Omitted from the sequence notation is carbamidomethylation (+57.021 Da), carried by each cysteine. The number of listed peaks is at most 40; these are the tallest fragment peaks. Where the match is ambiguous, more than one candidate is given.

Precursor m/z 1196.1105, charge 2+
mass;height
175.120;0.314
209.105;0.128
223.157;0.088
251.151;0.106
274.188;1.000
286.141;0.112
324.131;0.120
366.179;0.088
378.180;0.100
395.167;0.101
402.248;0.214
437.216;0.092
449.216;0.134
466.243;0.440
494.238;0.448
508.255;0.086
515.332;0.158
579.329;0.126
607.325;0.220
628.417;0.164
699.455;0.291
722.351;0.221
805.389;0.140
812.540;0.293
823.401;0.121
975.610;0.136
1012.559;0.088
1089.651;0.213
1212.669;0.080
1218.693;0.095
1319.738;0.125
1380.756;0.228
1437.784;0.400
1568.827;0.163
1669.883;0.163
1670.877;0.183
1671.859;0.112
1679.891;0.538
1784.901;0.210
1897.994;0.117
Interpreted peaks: y1 at 175.120, y2 at 274.188, y8 at 1012.559, y10 at 1212.669, y12 at 1380.756, y13 at 1437.784, y14 at 1568.827, y15 at 1669.883, y16 at 1784.901, y17 at 1897.994, b3 at 286.141, b5 at 494.238, b6 at 607.325, b7 at 722.351, b8 at 823.401, b8-18 at 805.389, a5 at 466.243, a6 at 579.329, internal AH at 209.105, internal HL-28 at 223.157, internal HL at 251.151, internal DAH at 324.131, internal HLD at 366.179, internal ADAH at 395.167, internal DAHL at 437.216, y15 iso1 at 1670.877
Match: VADAHLDTMGPATVYYLALDVR
Posterior probability: 99%
Mods: none
Formula: C107H167N27O33S
Precursor mass error: +5.2 ppm
Explained intensity: 67%
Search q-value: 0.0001
Neutral mass: 2390.206 Da

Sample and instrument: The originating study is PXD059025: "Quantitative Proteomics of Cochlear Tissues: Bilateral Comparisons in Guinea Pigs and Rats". Species listed for the study: Rattus norvegicus and Cavia porcellus. Protease used: trypsin. Mass spectrometer Q Exactive, fragmentation HCD.